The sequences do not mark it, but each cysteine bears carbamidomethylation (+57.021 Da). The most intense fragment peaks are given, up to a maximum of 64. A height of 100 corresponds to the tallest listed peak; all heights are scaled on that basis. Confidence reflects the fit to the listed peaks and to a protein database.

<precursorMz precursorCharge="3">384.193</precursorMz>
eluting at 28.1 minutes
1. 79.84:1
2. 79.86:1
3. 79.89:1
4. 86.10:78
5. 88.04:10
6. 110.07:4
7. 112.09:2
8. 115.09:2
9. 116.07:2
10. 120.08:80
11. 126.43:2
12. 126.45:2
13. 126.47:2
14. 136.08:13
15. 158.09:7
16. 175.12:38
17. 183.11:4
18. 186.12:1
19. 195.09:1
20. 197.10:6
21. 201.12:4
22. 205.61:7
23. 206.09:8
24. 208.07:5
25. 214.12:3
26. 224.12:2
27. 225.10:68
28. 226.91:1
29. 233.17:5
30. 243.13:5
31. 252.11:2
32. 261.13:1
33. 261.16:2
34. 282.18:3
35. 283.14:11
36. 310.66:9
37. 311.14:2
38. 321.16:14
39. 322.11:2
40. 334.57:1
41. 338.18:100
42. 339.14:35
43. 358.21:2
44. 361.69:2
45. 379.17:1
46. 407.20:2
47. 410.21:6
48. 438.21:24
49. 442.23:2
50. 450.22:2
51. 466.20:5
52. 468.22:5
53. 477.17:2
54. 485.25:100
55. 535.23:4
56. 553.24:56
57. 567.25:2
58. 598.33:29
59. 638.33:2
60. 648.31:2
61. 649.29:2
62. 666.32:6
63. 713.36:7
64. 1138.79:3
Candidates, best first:
#1 SHNVDLFYR (prob. 0.99)
Modified residues: none
Theoretical neutral mass: 1149.5567 Da
Matched intensity: 91%
Backbone bonds with an ion: 7 of 8
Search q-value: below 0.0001
From protein: Malic enzyme (SMACR_02528, A0A8S8ZTS4)
Species: Sordaria macrospora
Neutral mass: 1149.557 Da
Order taken from the database: S1-H2
Ion assignments:
1. 79.84:1 (?)
2. 79.86:1 (?)
3. 79.89:1 (?)
4. 86.10:78 (Imm-L/I)
5. 88.04:10 (Imm-D)
6. 110.07:4 (Imm-H)
7. 112.09:2 (Imm-R-NH3)
8. 115.09:2 (?)
9. 116.07:2 (?)
10. 120.08:80 (Imm-F)
11. 126.43:2 (?)
12. 126.45:2 (?)
13. 126.47:2 (?)
14. 136.08:13 (Imm-Y)
15. 158.09:7 (y1-NH3+)
16. 175.12:38 (y1+)
17. 183.11:4 (?)
18. 186.12:1 (int(NV-CO))
19. 195.09:1 (?)
20. 197.10:6 (a2+)
21. 201.12:4 (?)
22. 205.61:7 (?)
23. 206.09:8 (?)
24. 208.07:5 (?)
25. 214.12:3 (int(NV))
26. 224.12:2 (int(HN-CO))
27. 225.10:68 (b2+)
28. 226.91:1 (?)
29. 233.17:5 (int(LF-CO))
30. 243.13:5 (y3++)
31. 252.11:2 (int(HN))
32. 261.13:1 (?)
33. 261.16:2 (int(LF))
34. 282.18:3 (?)
35. 283.14:11 (int(FY-CO))
36. 310.66:9 (?)
37. 311.14:2 (int(FY))
38. 321.16:14 (y2-NH3+)
39. 322.11:2 (b3-NH3+)
40. 334.57:1 (?)
41. 338.18:100 (y2+)
42. 339.14:35 (b3+)
43. 358.21:2 (?)
44. 361.69:2 (?)
45. 379.17:1 (?)
46. 407.20:2 (b7++)
47. 410.21:6 (a4+)
48. 438.21:24 (b4+)
49. 442.23:2 (?)
50. 450.22:2 (?)
51. 466.20:5 (int(HNVD))
52. 468.22:5 (y3-NH3+)
53. 477.17:2 (?)
54. 485.25:100 (y3+)
55. 535.23:4 (b5-H2O+)
56. 553.24:56 (b5+)
57. 567.25:2 (?)
58. 598.33:29 (y4+)
59. 638.33:2 (a6+)
60. 648.31:2 (b6-H2O+)
61. 649.29:2 (b6-NH3+)
62. 666.32:6 (b6+)
63. 713.36:7 (y5+)
64. 1138.79:3 (?)

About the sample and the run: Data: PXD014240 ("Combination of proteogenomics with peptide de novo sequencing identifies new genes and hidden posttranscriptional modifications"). The analysed material came from Sordaria macrospora. Recorded for this sample: strain: R19027 (wild type); genotype: wild type; genome: PRJNA391581; material: mycelium; time: 7 days; medium: BMM liquid medium; method: trypsin digestion, pH 8. Proteins were digested with trypsin.